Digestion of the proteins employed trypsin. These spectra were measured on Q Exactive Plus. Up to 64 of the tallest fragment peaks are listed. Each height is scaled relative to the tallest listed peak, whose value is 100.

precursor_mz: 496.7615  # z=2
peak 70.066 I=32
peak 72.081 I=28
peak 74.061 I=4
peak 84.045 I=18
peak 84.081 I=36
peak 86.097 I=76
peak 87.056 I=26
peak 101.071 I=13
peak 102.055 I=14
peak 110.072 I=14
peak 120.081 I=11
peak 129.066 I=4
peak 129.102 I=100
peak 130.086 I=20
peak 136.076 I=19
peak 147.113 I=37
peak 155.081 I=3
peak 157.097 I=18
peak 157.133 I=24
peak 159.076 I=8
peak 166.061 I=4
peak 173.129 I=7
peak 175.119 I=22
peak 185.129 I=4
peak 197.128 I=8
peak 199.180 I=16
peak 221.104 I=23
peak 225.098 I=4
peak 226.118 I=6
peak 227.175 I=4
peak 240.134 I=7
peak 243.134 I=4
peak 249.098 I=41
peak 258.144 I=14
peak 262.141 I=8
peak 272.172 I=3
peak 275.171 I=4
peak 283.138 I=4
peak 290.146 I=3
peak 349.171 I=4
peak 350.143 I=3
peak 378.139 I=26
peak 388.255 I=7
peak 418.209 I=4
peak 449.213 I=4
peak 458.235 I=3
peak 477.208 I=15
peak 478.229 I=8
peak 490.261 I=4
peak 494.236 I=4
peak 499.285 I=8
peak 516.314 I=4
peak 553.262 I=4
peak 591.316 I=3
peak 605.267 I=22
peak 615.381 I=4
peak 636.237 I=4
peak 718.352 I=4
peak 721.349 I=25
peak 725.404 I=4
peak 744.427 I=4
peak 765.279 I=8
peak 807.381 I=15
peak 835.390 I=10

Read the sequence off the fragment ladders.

In neutral form, the 2+ precursor at m/z 496.7615 has a mass of 991.508 Da.

y ions: C-terminus first, starting mass water plus a proton (19.018):
y1 147.113: +128.095 = K
y2 275.171: +128.058 = Q
y3 388.255: +113.084 = L/I
y4 516.314: +128.059 = Q
y5 615.381: +99.067 = V
y6 744.427: +129.046 = E
Gap from the last y ion to MH+: 248.09 = a gap that fits M(+15.99) + T (order open)

b series (read from the N-terminus; start 1.007, a proton):
b2 249.098: +248.091 = a gap that fits M(+15.99) + T (order open)
b3 378.139: +129.041 = E
b4 477.208: +99.069 = V
b5 605.267: +128.059 = Q
b6 718.352: +113.085 = L/I
Going from the last b ion to the whole peptide (MH+ minus water): 256.15 = a gap that fits K + Q (order open)

The steps fix {248.091}EVQLQK, where a mass stands for residues that they leave open. Each L may be isoleucine.

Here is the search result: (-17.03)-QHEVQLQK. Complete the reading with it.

248.091 = (-17.03)-QH (calculated 248.091)
Total: 991.509 Da calculated, 991.508 Da from the precursor.

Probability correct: 99%
Explained peaks: 129.102 y1-H2O | 86.097 immonium L/I | 249.098 b2 | 147.113 y1 | 84.081 immonium K-NH3 | 72.081 immonium V | 378.139 b3 | 221.104 a2 | 605.267 b5 | 130.086 y1-NH3 | 84.045 a1 | 477.208 b4 | 258.144 y2-NH3 | 110.072 immonium H | 102.055 immonium E | 101.071 immonium Q | 499.285 y4-NH3 | 388.255 y3 | 449.213 a4 | 275.171 y2 | 615.381 y5 | 744.427 y6 | 718.352 b6 | 516.314 y4 | 494.236 HEVQ internal | 350.143 a3